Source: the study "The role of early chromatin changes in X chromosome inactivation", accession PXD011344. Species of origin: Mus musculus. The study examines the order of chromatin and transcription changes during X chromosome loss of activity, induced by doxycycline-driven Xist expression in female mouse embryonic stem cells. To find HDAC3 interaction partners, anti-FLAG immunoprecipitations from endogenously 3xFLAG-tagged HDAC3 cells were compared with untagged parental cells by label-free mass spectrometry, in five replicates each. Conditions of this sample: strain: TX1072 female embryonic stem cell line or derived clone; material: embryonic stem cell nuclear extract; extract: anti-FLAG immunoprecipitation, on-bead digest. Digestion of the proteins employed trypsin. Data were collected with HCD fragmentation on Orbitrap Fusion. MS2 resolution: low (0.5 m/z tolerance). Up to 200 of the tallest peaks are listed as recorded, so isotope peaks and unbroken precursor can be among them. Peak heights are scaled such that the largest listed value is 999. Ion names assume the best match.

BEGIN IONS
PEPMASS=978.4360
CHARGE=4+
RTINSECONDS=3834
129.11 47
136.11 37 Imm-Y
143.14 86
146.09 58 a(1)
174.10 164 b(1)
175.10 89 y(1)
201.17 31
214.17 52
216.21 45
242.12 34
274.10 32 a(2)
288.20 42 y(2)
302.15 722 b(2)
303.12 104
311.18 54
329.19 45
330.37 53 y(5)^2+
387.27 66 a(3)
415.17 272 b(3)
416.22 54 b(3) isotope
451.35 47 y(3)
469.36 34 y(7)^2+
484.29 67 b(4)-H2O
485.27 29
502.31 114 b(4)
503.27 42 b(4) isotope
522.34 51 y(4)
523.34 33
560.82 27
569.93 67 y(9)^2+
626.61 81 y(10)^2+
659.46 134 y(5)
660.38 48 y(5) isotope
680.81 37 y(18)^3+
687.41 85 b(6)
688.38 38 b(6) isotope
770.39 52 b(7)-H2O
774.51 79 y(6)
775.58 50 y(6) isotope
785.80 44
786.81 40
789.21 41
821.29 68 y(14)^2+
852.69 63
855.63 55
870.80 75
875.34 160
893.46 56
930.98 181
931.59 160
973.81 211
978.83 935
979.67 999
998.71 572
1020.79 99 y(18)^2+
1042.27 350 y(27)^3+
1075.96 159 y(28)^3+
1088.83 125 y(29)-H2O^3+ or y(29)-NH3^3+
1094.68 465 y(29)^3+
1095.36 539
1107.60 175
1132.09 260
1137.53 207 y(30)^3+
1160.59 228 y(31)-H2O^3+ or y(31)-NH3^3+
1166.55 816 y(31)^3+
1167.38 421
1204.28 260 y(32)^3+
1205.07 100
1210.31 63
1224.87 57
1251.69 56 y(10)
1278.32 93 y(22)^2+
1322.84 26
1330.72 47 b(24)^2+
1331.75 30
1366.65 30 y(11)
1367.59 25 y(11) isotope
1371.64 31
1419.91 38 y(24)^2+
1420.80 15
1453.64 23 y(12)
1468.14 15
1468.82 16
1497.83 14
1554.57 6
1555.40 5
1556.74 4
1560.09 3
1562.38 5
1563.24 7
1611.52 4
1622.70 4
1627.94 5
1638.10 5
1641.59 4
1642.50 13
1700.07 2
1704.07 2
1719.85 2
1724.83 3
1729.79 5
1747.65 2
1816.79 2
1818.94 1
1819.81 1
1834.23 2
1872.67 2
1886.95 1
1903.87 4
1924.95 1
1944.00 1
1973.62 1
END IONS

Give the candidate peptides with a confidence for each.
[+42.0106]-MQISQGTMGPPWHQSYHSSSSTSDLSNYDHAYLR (confident)

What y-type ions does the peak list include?
y1, y2, y3, y4, y5, y6, y7, y9, y10, y11, y12, y14, y18, y22, y24, y27, y28, y29, y30, y31 and y32.

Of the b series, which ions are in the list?
b1, b2, b3, b4, b6 and b24.

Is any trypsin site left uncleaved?
It has none.

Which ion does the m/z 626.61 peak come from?
m/z 626.61 corresponds to y(10)^2+, i.e. the last 10 residues (LSNYDHAYLR), charge 2+.